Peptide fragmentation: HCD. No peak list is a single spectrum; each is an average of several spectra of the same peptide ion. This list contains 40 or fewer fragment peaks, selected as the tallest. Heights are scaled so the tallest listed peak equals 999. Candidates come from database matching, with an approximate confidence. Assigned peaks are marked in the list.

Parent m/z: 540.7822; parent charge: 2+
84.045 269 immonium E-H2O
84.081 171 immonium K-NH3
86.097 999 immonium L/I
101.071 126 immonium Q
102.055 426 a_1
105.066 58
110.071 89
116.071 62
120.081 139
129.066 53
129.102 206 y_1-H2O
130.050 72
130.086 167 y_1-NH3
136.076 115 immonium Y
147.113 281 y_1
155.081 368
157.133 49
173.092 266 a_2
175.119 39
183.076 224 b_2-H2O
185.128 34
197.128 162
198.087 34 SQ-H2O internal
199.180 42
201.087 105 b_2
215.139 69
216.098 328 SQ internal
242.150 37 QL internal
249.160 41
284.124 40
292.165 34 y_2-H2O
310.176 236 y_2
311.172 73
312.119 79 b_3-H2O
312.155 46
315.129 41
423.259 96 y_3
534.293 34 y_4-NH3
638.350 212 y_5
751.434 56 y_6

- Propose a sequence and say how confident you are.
  EAEISQLYK 0.99

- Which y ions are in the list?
  y1, y2, y3, y5 and y6.

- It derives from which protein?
  Tyrosine-protein kinase etk (etk, P38134), residues 327 to 335.

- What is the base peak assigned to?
  m/z 86.097 corresponds to immonium L/I, i.e. the immonium ion of leucine or isoleucine.

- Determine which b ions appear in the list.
  b2.